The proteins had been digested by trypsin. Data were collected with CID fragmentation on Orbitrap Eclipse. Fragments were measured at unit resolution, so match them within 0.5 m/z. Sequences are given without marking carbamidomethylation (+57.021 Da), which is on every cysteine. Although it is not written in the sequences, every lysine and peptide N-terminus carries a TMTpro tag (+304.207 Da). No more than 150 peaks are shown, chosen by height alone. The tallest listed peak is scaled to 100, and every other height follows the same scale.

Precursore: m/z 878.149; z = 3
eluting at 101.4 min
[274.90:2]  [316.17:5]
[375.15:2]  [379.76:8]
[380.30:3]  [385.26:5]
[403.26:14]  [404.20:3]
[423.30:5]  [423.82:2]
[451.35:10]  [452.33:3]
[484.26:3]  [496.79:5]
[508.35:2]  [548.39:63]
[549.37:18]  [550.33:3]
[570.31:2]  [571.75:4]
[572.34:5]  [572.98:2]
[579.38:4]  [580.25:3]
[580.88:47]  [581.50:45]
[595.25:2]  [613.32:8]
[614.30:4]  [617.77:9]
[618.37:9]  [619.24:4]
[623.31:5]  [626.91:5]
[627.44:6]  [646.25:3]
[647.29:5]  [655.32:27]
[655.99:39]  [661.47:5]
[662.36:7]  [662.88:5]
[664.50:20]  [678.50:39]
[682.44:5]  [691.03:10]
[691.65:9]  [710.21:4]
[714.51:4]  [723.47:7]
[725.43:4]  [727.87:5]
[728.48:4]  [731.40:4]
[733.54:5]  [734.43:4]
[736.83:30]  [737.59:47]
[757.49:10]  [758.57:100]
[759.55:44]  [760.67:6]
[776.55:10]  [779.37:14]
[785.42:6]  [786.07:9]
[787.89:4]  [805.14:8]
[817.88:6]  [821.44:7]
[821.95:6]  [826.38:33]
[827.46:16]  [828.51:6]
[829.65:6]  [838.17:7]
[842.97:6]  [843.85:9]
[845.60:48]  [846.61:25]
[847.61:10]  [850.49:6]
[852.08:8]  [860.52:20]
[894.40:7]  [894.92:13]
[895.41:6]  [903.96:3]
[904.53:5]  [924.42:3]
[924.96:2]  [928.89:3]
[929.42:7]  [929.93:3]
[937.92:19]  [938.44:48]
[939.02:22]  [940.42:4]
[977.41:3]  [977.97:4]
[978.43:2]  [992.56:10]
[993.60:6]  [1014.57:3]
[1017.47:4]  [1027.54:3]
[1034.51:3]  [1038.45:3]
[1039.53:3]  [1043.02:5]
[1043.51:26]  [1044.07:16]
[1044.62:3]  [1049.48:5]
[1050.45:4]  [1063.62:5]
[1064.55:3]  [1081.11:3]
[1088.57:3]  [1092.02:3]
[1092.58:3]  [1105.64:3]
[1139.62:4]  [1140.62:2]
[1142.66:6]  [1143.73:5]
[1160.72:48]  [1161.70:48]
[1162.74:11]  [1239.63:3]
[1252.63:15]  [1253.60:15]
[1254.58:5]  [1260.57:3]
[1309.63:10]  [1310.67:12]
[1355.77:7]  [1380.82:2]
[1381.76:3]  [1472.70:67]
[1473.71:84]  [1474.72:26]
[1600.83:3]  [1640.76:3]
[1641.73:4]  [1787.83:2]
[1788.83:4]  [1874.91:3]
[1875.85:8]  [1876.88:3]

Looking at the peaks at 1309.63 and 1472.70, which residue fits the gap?
A residue mass of 163.06, that of tyrosine (Y), matches the observed gap of 163.07.

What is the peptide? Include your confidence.
FSTWPDTLGYPAFSPLPK
Chance of being right: 0.99

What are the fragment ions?
451.35 (y1) | 548.39 (y2) | 549.37 (y2 M+1) | 580.88 (y8^2+) | 655.32 (b9^2+) | 661.47 (y3) | 662.36 (y9^2+) | 691.03 (y10^2+) | 736.83 (b10^2+) | 758.57 (y4) | 759.55 (y4 M+1) | 776.55 (b11-18^2+) | 785.42 (b11^2+) | 826.38 (b4) | 827.46 (b4 M+1) | 845.60 (y5) | 846.61 (y5 M+1) | 894.92 (b13^2+ or y14-18^2+) | 938.44 (b14^2+) | 992.56 (y6) | 993.60 (y6 M+1) | 1038.45 (b6) | 1043.51 (b16^2+) | 1063.62 (y7) | 1064.55 (y7 M+1) | 1139.62 (b7) | 1140.62 (b7 M+1) | 1142.66 (y8-18) | 1160.72 (y8) | 1252.63 (b8) | 1253.60 (b8 M+1) | 1309.63 (b9) | 1380.82 (y10) | 1472.70 (b10) | 1640.76 (b12) | 1641.73 (b12 M+1) | 1787.83 (b13) | 1874.91 (b14)

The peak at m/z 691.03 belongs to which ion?
The signal at m/z 691.03 corresponds to y10^2+, namely the last 10 residues (GYPAFSPLPK), charge 2+.

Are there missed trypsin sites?
It has none.